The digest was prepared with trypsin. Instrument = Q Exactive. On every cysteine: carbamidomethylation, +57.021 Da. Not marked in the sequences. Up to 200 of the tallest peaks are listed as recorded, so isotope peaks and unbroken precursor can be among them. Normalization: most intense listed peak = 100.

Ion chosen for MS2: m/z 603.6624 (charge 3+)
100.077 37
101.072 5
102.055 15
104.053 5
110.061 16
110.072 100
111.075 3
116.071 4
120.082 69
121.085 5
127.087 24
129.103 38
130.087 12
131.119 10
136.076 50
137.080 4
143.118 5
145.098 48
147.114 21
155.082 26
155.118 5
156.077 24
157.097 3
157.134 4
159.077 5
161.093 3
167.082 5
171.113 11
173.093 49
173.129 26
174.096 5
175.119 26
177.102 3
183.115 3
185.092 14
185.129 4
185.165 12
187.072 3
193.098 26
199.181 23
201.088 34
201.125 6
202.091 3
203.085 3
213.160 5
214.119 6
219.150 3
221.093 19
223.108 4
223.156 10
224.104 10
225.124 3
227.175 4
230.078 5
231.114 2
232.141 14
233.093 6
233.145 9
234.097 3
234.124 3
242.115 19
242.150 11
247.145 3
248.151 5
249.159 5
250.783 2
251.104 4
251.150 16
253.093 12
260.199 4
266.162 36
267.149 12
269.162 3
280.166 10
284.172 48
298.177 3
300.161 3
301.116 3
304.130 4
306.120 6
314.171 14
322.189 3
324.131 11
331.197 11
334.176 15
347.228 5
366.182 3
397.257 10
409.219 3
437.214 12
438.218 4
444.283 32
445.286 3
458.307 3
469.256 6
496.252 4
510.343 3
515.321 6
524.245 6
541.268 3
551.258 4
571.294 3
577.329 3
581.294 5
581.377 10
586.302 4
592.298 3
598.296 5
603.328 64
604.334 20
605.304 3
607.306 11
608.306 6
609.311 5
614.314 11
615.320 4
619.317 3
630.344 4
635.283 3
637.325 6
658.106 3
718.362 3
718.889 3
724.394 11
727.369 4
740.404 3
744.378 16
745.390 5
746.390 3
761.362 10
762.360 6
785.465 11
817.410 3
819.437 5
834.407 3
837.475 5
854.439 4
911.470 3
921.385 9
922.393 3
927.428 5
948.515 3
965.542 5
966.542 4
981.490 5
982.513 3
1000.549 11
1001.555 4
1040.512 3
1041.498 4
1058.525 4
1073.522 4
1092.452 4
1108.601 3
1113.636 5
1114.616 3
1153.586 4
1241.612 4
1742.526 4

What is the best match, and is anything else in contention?
ATSIADHLNTGFALIHK
Confidence: 0.99

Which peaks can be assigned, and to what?
y1 +K 147.114, y2 +H 284.172, y3 +I 397.257, y4 +L 510.343, y5 +A 581.377, y7 +GF 785.465, y9 +NT 1000.549, y10 +L 1113.636, y13++ +ADH 718.889, b2 +AT 173.093, b11++ 541.268, y1-H2O 129.103, y1-NH3 130.087, y2-H2O 266.162, y2-NH3 267.149, b2-H2O 155.082, b3-H2O 242.115, a2 145.098, int(ADH) 324.131, int(IADH) 437.214, imm. H 110.072, imm. F 120.082, imm. H isotope 111.075, imm. F isotope 121.085, b2 isotope 174.096, int(IADH) isotope 438.218, y9 isotope 1001.555